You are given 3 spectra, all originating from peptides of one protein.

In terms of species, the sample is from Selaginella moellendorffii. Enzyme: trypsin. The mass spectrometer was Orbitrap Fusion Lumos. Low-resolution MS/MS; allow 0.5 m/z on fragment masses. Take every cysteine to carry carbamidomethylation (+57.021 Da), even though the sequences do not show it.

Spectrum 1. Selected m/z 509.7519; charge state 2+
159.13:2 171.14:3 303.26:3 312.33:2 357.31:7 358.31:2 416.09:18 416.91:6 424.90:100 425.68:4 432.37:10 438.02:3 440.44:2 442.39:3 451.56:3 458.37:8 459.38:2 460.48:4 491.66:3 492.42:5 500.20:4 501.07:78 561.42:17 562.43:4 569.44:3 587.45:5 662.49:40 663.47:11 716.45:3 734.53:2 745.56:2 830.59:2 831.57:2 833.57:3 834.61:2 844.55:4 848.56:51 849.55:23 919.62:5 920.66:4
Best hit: VAWTEEQR (99%)
Ions assigned:
159.13 2 immonium W
171.14 3 b2
303.26 3 y2
312.33 2 ?
357.31 7 b3
358.31 2 b3 isotope
416.09 18 y6-H2O^2+
416.91 6 ?
424.90 100 y6^2+
425.68 4 ?
432.37 10 y3
438.02 3 ?
440.44 2 b4-H2O
442.39 3 ?
451.56 3 ?
458.37 8 b4
459.38 2 b4 isotope
460.48 4 y7^2+
491.66 3 ?
492.42 5 ?
500.20 4 ?
501.07 78 precursor-H2O^2+
561.42 17 y4
562.43 4 y4 isotope
569.44 3 b5-H2O
587.45 5 b5
662.49 40 y5
663.47 11 y5 isotope
716.45 3 b6
734.53 2 ?
745.56 2 ?
830.59 2 y6-H2O
831.57 2 ?
833.57 3 ?
834.61 2 ?
844.55 4 b7
848.56 51 y6
849.55 23 y6 isotope
919.62 5 y7
920.66 4 y7 isotope

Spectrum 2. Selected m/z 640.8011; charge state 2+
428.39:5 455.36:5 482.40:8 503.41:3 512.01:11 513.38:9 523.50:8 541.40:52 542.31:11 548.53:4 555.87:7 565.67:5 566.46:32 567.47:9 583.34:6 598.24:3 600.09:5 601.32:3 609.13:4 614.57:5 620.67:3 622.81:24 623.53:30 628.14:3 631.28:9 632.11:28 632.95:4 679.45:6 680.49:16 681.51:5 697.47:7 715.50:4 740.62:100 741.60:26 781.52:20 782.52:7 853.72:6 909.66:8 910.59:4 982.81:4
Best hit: EELQTNPFM(+15.99)R (99%)
Ions assigned:
428.39 5 ?
455.36 5 y7^2+
482.40 8 b4-H2O
503.41 3 ?
512.01 11 y8^2+
513.38 9 ?
523.50 8 ?
541.40 52 ?
542.31 11 ?
548.53 4 ?
555.87 7 ?
565.67 5 ?
566.46 32 y4
567.47 9 y4 isotope
583.34 6 b5-H2O
598.24 3 ?
600.09 5 ?
601.32 3 ?
609.13 4 ?
614.57 5 ?
620.67 3 ?
622.81 24 ?
623.53 30 ?
628.14 3 ?
631.28 9 ?
632.11 28 precursor-H2O^2+
632.95 4 ?
679.45 6 ?
680.49 16 y5
681.51 5 y5 isotope
697.47 7 b6-H2O
715.50 4 b6
740.62 100 ?
741.60 26 ?
781.52 20 y6
782.52 7 y6 isotope
853.72 6 ?
909.66 8 y7
910.59 4 y7 isotope
982.81 4 ?

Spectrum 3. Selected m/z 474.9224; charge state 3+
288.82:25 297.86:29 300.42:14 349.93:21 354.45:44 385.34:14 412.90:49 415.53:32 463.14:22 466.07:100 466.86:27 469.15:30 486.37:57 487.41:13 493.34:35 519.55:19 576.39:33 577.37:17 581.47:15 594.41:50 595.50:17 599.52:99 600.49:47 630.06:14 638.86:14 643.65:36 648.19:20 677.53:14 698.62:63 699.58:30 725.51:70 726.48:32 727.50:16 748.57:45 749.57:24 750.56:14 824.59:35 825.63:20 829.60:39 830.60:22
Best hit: HGAQVTMVLTTHK (99%)
Ions assigned:
288.82 25 b6-H2O^2+
297.86 29 b6^2+
300.42 14 y5^2+
349.93 21 y6^2+
354.45 44 ?
385.34 14 y3
412.90 49 b8^2+
415.53 32 y7^2+
463.14 22 ?
466.07 100 y8^2+
466.86 27 ?
469.15 30 ?
486.37 57 y4
487.41 13 y4 isotope
493.34 35 b5
519.55 19 ?
576.39 33 ?
577.37 17 ?
581.47 15 y5-H2O
594.41 50 b6
595.50 17 b6 isotope
599.52 99 y5
600.49 47 y5 isotope
630.06 14 b12-H2O^2+
638.86 14 b12^2+
643.65 36 y12^2+
648.19 20 ?
677.53 14 ?
698.62 63 y6
699.58 30 y6 isotope
725.51 70 b7
726.48 32 b7 isotope
727.50 16 ?
748.57 45 ?
749.57 24 ?
750.56 14 ?
824.59 35 b8
825.63 20 b8 isotope
829.60 39 y7
830.60 22 y7 isotope

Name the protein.
hydroxyacylglutathione hydrolase (SELMODRAFT_149526, D8RSK7).

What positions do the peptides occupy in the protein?
HGAQVTMVLTTHK (43-55), VAWTEEQR (197-204), EELQTNPFMR (217-226).

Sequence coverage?
Of 257 residues, they cover 31 (12%).